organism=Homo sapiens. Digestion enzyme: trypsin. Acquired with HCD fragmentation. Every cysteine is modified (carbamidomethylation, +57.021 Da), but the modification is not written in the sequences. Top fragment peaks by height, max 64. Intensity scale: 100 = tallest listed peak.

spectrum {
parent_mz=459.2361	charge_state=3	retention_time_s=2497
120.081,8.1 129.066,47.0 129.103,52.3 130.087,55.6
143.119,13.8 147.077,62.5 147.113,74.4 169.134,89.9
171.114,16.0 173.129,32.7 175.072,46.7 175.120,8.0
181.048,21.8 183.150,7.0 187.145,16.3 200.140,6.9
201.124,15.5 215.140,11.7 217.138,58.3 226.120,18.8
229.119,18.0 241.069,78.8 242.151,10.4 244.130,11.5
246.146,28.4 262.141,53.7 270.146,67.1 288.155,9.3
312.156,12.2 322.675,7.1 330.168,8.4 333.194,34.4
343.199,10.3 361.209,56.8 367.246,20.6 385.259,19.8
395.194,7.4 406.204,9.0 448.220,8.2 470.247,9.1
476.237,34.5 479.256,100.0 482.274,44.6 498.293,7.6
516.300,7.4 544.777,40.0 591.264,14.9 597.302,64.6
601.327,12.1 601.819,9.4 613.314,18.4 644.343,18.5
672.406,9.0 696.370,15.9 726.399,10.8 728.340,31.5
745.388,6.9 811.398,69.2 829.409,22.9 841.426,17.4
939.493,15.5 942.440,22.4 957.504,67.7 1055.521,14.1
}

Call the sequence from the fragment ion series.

Neutral precursor mass: 1374.686 Da, from m/z 459.2361 at charge 3+.

y fragments, read from the C-terminus, starting with one water and one proton (19.018):
y1 147.113: +128.095 = K
y2 262.141: +115.028 = D
y3 361.209: +99.068 = V
y4 476.237: +115.028 = D
y5 591.264: +115.027 = a mass that would fit D
y 957.504: +366.240 = residues left unassigned
From the final y ion to the full peptide (MH+): 418.19 = residues left unassigned

b series read N-terminus first; origin at a proton (1.007):
b2 175.072: +174.065 = a mass that would fit S + S
b3 288.155: +113.083 = L/I

The complement of y 957.504 lies 131.04 from b 288.155: M

From these steps alone: [174.065 Da]LM[366.240 Da][115.027 Da]DVDK. L stands for leucine or isoleucine, which have the same mass.

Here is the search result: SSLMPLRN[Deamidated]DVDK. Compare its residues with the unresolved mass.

174.065 Da is SS, whose residues add up to 174.064.
366.240 Da is PLR, whose residues add up to 366.238.
115.027 Da is N[Deamidated], whose residues add up to 115.027.
Whole peptide: calculated 1374.681 Da, measured 1374.686.

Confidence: high
Fragment ions: y1-H2O = 129.10 | y1-NH3 = 130.09 | a2 = 147.08 | y1 = 147.11 | internal SL-CO = 173.13 | b2 = 175.07 | internal SL = 201.12 | y2-H2O = 244.13 | y2 = 262.14 | b3-H2O = 270.15 | b3 = 288.16 | y3-H2O = 343.20 | y3 = 361.21 | internal PLR = 367.25 | y8-H2O²⁺ = 470.25 | y4 = 476.24 | y8²⁺ = 479.26 | internal PLRN[Deamidated] = 482.27 | y9²⁺ = 544.78 | y5 = 591.26 | internal PLRN[Deamidated]D = 597.30 | internal PLRN[Deamidated]DV = 696.37 | y8-H2O = 939.49 | y8 = 957.50